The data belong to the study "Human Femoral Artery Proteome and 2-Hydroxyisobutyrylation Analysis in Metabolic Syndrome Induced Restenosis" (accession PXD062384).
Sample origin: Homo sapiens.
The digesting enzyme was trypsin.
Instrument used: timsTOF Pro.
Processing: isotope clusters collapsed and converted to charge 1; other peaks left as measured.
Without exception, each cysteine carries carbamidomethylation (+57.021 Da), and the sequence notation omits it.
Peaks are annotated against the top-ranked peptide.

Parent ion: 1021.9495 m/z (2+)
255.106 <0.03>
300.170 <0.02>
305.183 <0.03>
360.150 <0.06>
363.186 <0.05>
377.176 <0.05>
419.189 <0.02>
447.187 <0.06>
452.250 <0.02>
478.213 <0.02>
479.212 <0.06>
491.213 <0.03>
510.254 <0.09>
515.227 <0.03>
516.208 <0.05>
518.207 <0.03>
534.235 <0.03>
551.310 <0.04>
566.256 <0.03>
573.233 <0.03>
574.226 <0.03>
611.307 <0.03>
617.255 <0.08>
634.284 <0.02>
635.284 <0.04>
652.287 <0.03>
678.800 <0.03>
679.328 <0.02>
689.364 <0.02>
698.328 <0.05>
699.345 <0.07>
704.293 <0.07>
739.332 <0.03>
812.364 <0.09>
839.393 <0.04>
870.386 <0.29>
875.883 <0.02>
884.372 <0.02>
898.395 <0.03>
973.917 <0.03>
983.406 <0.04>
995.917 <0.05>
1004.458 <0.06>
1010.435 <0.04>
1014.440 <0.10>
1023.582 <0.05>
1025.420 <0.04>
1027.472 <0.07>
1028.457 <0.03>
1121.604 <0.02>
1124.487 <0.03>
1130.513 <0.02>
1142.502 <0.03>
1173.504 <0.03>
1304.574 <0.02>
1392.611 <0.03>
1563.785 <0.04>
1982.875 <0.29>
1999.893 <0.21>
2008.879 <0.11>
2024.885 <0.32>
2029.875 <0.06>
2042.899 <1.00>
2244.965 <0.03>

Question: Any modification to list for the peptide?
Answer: Yes, modified as follows: citrullination on R10.

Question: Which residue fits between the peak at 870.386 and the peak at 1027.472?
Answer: The separation is 157.086, consistent with arginine (R) with citrullination at residue mass 157.085.

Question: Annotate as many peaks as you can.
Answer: 870.386 is y8, 510.254 is y4, 1027.472 is y9, 360.150 is b3-17, 447.187 is b4-17, 377.176 is b3, 363.186 is y3, 698.328 is y6, 1010.435 is y9-17, 1173.504 is b10, 611.307 is y5, 1124.487 is y10-17, 739.332 is b7, 652.287 is b6, 634.284 is b6-18, 1304.574 is y11, 875.883 is y16-17^2, 884.372 is y16^2

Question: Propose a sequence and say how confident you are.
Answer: QFTSSTSYNR(+0.98)GDSTFESK (confidence 0.90)